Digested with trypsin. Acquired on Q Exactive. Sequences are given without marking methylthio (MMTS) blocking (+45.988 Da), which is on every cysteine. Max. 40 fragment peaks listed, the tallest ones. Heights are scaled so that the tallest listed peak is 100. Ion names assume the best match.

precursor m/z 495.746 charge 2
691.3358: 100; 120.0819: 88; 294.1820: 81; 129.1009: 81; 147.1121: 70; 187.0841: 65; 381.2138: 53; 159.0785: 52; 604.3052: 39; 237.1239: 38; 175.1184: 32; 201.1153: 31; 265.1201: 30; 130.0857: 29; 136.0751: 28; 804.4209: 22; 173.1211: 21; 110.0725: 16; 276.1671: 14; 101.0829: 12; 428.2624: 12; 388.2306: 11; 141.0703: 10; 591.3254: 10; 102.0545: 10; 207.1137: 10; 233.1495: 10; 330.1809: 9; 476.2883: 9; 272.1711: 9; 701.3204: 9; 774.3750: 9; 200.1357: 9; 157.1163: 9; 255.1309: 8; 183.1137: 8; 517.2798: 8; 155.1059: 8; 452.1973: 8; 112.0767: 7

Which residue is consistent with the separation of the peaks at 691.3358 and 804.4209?
Peak-to-peak difference 113.0851; matches leucine or isoleucine (L/I), residue mass 113.0841.

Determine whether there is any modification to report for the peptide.
None.

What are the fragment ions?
[(175.1184, "y1"), (388.2306, "y3"), (604.3052, "y5"), (691.3358, "y6"), (804.4209, "y7"), (159.0785, "a2"), (102.0545, "imm(E)")]

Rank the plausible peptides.
* DALSSENVR - 99%

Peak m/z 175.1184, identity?
The peak at m/z 175.1184 is the ion y1, which here means the last residue (R), charge 1+.

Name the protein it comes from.
TOG domain-containing protein (KY290_035709, A0ABQ7TQW2), residues 192 to 200.